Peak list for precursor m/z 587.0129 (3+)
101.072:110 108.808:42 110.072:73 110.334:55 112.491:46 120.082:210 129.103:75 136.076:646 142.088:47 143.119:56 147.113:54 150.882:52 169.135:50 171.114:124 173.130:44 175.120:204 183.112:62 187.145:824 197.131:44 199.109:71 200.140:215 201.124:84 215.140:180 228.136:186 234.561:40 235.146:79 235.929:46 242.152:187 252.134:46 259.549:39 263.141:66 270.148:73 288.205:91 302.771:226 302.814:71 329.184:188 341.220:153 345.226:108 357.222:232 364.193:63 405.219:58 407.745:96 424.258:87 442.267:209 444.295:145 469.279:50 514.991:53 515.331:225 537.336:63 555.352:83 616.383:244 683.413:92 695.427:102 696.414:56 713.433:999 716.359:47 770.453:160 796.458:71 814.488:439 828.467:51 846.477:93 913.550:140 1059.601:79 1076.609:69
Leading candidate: TINILQYVTPTAVGIR (prob. 0.99)
Mods: none | Chemical formula: C80H135N21O23 | Monoisotopic mass: 1758.0040 Da | Matched intensity: 82% | Bond coverage: 14 of 15 | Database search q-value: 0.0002
Peak labels:
y1	175.120
y2	288.205
y3	345.226
y4	444.295
y5	515.331
y6	616.383
y7	713.433
y7^2+	357.222
y8	814.488
y8^2+	407.745
y9	913.550
y10	1076.609
b2	215.140
b3	329.184
b4	442.267
b5	555.352
b6	683.413
b7	846.477
y7-H2O	695.427
y7-NH3	696.414
b2-H2O	197.131
b4-H2O	424.258
b5-H2O	537.336
b7-H2O	828.467
a2	187.145
int AV-CO	143.119
int AV	171.114
int VT-CO	173.130
int VT-H2O	183.112
int TP	199.109
int IN-CO	200.140
int VT	201.124
int IN	228.136
int YV-CO	235.146
int LQ	242.152
int PTA-H2O	252.134
int YV	263.141
int PTA	270.148
int INI	341.220
int NILQ	469.279
Imm-Q	101.072
Imm-Y	136.076

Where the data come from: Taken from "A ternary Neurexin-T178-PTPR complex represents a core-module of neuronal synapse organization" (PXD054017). The study covers Mus musculus and Rattus norvegicus. Digestion enzyme: trypsin. Fragmentation was carried out by HCD.